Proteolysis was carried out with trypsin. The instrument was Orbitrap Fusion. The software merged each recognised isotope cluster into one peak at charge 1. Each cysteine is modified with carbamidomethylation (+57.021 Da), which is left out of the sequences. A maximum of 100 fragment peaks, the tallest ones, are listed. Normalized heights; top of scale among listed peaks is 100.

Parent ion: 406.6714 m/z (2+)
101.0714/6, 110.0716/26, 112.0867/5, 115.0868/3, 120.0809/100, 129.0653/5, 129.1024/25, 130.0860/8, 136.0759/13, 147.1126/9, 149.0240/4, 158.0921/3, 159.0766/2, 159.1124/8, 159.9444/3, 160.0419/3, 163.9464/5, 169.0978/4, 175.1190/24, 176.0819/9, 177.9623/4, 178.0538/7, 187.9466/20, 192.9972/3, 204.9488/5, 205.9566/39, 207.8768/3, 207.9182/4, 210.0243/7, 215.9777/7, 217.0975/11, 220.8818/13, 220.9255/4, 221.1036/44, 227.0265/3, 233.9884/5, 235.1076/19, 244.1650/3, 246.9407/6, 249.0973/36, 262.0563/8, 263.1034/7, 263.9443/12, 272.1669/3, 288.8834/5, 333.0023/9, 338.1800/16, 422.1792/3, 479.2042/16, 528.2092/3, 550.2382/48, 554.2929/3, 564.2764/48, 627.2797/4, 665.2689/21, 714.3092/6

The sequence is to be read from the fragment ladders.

The precursor is at m/z 406.6714, its charge is 2+, and its neutral mass is 811.328 Da.

y series, C-terminal end first, starting from the mass of water plus a proton (19.018):
y1 175.1190: +156.1012 = R
y3 422.1792: +247.0602 = a gap that may be C(+57.02) + S (this step gives no order)
y4 479.2042: +57.0250 = G
y5 550.2382: +71.0340 = A
y6 665.2689: +115.0307 = D
Beyond the last y ion, up to the whole peptide (MH+): 147.07 = F

What the steps support is FDAG[247.0602 Da]R; they leave the rest open.

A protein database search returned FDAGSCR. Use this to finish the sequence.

247.0602 Da is SC[Carbamidomethyl], whose residues add up to 247.063.
The peptide's calculated mass is 811.328 Da.

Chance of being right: 99%
Labelled peaks: 112.0867 [imm(R-NH3)] | 120.0809 [imm(F)] | 158.0921 [y1-NH3] | 175.1190 [y1] | 235.1076 [a2] | 263.1034 [b2] | 422.1792 [y3] | 479.2042 [y4] | 550.2382 [y5] | 665.2689 [y6]